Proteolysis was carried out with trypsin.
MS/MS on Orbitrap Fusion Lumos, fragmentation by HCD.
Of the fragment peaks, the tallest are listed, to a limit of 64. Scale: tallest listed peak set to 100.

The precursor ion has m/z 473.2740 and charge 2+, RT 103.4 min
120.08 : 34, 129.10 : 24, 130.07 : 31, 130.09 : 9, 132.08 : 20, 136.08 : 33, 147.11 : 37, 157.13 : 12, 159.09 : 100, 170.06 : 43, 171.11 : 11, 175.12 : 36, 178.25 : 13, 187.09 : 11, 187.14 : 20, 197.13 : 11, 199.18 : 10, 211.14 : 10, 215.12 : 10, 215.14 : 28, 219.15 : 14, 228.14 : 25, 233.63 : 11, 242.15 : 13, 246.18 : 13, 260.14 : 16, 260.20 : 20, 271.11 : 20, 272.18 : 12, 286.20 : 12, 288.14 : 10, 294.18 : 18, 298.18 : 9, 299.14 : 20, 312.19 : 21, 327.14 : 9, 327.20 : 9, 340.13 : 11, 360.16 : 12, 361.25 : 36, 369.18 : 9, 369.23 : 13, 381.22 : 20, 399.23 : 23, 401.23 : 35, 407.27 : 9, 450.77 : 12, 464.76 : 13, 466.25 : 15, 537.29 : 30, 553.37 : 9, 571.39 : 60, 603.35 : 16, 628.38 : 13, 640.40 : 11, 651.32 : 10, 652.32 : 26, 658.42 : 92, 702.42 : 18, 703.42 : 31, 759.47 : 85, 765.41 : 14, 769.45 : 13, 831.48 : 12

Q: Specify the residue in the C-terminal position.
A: Lysine (K).

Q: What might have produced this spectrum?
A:
#1 WTSPLTIK	0.99

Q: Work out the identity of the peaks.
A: 147.11 [y1 +K] | 260.20 [y2 +I] | 361.25 [y3 +T] | 571.39 [y5 +PL] | 286.20 [y5^2] | 658.42 [y6 +S] | 759.47 [y7 +T] | 288.14 [b2 +WT] | 129.10 [y1-18] | 130.09 [y1-17] | 640.40 [y6-18] | 260.14 [a2] | 294.18 [internal PLT-18] | 312.19 [internal PLT] | 399.23 [internal TSPL] | 159.09 [W immonium]

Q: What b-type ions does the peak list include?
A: b2.